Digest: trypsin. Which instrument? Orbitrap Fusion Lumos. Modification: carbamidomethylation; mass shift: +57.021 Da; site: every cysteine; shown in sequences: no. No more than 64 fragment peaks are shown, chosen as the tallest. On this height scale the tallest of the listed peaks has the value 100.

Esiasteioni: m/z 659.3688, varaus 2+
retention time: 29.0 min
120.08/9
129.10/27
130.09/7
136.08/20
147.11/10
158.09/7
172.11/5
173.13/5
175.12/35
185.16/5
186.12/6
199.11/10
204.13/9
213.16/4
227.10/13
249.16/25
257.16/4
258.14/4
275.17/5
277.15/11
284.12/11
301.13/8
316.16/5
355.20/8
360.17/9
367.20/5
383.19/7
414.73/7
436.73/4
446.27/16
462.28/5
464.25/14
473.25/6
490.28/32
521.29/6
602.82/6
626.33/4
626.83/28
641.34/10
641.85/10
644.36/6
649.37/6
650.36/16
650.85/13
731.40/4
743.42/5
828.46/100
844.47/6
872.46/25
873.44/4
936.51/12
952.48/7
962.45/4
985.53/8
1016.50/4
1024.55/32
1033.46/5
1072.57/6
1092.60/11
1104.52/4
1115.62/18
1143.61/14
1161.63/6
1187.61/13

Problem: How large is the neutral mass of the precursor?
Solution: It is 1316.723 Da, since (m/z − 1.00728) × 2 gives that value.

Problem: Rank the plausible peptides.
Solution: IYGRPGVELSAR
Confidence in the match: near certain
Runners-up: n/a

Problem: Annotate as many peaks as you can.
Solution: imm(Y) at 136.08 | y1-NH3 at 158.09 | y1 at 175.12 | a2 at 249.16 | b2 at 277.15 | b3-H2O at 316.16 | int PGVE at 383.19 | y8++ at 414.73 | b8++ at 436.73 | y4 at 446.27 | a4 at 462.28 | b4-NH3 at 473.25 | b4 at 490.28 | y10++ at 521.29 | y11++ at 602.82 | p-H2O++ at 650.36 | p-NH3++ at 650.85 | y7 at 731.40 | b7 at 743.42 | y8 at 828.46 | a8 at 844.47 | b8 at 872.46 | y10-NH3 at 1024.55 | b10 at 1072.57 | a11 at 1115.62 | b11 at 1143.61 | y11-NH3 at 1187.61

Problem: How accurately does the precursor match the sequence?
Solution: The m/z calculates to 659.3673, so the error is +2.2 ppm.